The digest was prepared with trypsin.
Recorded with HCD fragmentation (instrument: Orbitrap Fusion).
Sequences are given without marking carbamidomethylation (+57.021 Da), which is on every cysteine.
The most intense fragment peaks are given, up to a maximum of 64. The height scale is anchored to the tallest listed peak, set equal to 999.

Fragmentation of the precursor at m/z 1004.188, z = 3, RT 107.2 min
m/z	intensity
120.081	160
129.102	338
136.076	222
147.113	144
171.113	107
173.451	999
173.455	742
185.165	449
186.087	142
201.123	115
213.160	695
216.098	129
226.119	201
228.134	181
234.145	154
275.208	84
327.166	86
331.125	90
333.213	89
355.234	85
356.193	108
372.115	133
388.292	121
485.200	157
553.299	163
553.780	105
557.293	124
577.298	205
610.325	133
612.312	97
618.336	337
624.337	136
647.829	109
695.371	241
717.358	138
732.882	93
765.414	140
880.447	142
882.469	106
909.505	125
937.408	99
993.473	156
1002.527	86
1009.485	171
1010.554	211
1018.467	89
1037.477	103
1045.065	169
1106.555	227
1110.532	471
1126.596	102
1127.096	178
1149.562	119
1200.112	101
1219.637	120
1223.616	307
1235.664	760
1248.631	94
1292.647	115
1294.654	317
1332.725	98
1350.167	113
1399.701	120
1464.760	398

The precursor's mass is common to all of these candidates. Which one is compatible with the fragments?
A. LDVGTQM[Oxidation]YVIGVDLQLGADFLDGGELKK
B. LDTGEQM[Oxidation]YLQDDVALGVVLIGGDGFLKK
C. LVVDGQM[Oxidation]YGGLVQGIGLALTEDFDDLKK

Chosen: C (LVVDGQM[Oxidation]YGGLVQGIGLALTEDFDDLKK). Looking at matched b and y ions, we get 4 for A, 3 for B and 22 for C.

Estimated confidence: secure, 99%
Fragment ions:
y1: 147.11
y2: 275.21
y3: 388.29
y6: 765.41
y7: 880.45
y8: 1009.49
y9: 1110.53
y10: 1223.62
y10²⁺: 612.31
y11: 1294.65
y11²⁺: 647.83
y13: 1464.76
y13²⁺: 732.88
y20²⁺: 1045.07
y21²⁺: 1126.60
y22²⁺: 1200.11
y24²⁺: 1292.65
y25²⁺: 1350.17
y26²⁺: 1399.70
b2: 213.16
b11: 1149.56
b12: 1248.63
y1-H2O: 129.10
y12-H2O²⁺: 695.37
b10-H2O: 1018.47
a2: 185.17
int(GL): 171.11
int(GQ): 186.09
int(VQ): 228.13
int(IGLA): 355.23
int(QGIG): 356.19
Imm-F: 120.08
Imm-Y: 136.08
y21²⁺ isotope: 1127.10